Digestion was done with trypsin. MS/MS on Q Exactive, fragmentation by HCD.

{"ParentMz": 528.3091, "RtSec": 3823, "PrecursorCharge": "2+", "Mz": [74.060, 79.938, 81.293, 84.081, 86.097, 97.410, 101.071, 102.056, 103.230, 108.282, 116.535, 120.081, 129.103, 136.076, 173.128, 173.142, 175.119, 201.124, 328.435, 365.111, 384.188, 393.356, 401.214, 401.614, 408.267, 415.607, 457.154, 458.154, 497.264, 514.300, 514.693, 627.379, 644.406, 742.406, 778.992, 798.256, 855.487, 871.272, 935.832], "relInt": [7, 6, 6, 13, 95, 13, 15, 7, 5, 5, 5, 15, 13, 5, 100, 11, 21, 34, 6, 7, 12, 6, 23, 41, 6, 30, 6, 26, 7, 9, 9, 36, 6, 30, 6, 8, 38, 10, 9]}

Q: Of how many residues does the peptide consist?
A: It has 9 residues.

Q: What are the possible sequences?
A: TVLDLLPER (confident)

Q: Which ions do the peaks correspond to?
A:
74.060: a1
86.097: imm. L/I
102.056: imm. E
173.128: a2
175.119: y1
201.124: b2
384.188: y3-NH3
401.214: y3
497.264: y4-NH3
514.300: y4
627.379: y5
742.406: y6
855.487: y7

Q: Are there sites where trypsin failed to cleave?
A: The peptide contains none.

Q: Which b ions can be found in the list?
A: b2.

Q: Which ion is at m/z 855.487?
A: At m/z 855.487 the ion is y7, which denotes the last 7 residues (LDLLPER), charge 1+.